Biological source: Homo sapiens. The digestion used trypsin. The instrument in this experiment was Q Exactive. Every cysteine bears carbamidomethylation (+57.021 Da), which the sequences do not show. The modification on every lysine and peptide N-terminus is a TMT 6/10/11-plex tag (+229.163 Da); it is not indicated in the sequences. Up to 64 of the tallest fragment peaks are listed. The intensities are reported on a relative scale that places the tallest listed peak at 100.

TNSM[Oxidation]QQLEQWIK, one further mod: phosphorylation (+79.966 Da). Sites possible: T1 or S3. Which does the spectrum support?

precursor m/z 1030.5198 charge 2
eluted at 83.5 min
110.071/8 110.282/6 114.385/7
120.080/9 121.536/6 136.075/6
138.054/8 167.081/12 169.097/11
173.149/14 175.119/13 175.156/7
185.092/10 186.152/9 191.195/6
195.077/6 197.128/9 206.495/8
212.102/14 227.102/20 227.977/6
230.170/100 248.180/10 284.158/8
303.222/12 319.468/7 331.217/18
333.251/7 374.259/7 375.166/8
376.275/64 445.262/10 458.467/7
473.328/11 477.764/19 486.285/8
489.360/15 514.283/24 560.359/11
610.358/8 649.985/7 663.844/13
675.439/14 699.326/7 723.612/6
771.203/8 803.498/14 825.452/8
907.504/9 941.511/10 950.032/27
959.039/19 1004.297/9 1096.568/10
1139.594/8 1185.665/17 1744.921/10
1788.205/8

The assignment to S3 agrees with b_1 at 331.217 and b_2 at 445.262, while the assignment to T1 does not. S3 carries the modification: TNS[Phospho]M[Oxidation]QQLEQWIK.

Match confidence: very high, 99%
Matched peaks: tag ion at 230.170; y_1 at 376.275; b_3-98 at 514.283; b_1 at 331.217; y_2 at 489.360; y_3 at 675.439; y_4 at 803.498; a_1 at 303.222; b_2 at 445.262